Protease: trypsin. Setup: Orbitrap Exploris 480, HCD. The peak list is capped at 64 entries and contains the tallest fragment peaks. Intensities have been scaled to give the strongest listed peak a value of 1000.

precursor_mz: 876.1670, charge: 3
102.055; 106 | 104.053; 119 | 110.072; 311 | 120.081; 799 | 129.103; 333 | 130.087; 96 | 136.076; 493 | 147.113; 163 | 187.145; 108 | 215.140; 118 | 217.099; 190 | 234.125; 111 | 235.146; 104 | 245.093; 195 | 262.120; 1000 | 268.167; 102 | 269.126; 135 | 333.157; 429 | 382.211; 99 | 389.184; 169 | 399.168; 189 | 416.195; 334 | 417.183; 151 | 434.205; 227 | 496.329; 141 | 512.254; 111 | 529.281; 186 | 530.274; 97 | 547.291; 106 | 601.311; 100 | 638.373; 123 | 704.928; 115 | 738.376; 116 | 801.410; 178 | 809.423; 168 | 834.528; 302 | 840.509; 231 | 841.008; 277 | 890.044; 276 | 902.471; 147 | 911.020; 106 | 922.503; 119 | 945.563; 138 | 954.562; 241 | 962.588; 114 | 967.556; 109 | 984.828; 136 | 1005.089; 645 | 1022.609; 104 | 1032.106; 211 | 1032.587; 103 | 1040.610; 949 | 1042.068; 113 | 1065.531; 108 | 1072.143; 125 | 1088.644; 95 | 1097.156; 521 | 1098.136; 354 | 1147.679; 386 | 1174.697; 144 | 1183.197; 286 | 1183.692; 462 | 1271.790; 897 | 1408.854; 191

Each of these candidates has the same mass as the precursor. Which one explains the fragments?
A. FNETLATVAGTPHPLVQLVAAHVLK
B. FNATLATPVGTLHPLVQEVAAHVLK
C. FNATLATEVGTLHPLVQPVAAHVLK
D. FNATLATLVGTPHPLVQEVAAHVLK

C - FNATLATEVGTLHPLVQPVAAHVLK.

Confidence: 0.99
Annotation:
147.113 y1
496.329 y4
834.528 y8
962.588 y9
1271.790 y12
1408.854 y13
704.928 y13^2
840.509 y16^2
890.044 y17^2
954.562 y18^2
1005.089 y19^2
1040.610 y20^2
1097.156 y21^2
1147.679 y22^2
1183.197 y23^2
262.120 b2
333.157 b3
434.205 b4
547.291 b5
129.103 y1-18
130.087 y1-17
945.563 y9-17
1032.106 y20-17^2
1088.644 y21-17^2
1174.697 y23-17^2
245.093 b2-17
416.195 b4-18
417.183 b4-17
529.281 b5-18
530.274 b5-17
601.311 b6-17
234.125 a2
187.145 int TL-28
215.140 int TL
268.167 int PVA
102.055 immonium E
110.072 immonium H
120.081 immonium F
841.008 y16^2 iso1
1183.692 y23^2 iso1